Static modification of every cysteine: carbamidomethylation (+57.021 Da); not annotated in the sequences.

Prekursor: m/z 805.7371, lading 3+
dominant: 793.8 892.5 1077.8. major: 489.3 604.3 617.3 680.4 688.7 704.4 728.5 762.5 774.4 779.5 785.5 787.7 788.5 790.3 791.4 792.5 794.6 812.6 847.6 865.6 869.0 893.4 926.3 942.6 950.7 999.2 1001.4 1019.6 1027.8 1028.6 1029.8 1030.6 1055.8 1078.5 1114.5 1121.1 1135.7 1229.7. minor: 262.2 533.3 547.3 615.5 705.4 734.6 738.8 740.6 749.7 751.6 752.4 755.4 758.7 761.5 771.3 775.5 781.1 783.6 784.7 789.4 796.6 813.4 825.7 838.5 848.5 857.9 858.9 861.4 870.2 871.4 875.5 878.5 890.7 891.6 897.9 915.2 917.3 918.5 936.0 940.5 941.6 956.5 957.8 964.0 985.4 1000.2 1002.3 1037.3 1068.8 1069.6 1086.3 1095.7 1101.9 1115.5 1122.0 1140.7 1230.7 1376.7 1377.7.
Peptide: VDQGFLNNIIDFFTSSQQVSR
Chance of being right: 99%
Not ruled out: n/a
PTMs: none | Calculated mass: 2414.1866 Da | Mass error: +1.2 ppm | Bonds covered: 15 of 20 | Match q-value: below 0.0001 | Precursor neutral mass: 2414.189 Da | Order taken from the database: V1-Q3, G4-F5, N8-I9, Q18-V19
Identified fragments: 262.2: y2; 489.3: y4; 547.3: b5; 615.5: b11^2; 617.3: y5; 704.4: y6; 705.4: y6+i; 762.5: b13^2; 774.4: b7; 775.5: b7+i; 791.4: y7; 792.5: y7+i; 871.4: b8-17; 878.5: y15^2; 892.5: y8; 893.4: y8+i; 964.0: b17^2; 1001.4: b9; 1002.3: b9+i; 1037.3: y18^2; 1077.8: b19^2; 1114.5: b10; 1115.5: b10+i; 1121.1: b20^2; 1229.7: b11; 1230.7: b11+i; 1376.7: b12; 1377.7: b12+i

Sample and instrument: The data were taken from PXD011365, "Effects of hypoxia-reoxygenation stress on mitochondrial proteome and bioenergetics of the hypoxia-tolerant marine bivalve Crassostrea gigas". Sample origin: Magallana gigas. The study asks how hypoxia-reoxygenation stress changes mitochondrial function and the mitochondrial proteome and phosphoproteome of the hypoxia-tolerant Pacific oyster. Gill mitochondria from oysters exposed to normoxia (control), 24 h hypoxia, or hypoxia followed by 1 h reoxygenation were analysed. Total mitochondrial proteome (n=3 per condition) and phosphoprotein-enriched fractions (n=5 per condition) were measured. Recorded for this sample: material: gill mitochondria; extract: phosphoprotein-enriched mitochondrial proteins. Digested with trypsin. Expect fragment mass errors of up to 0.5 m/z.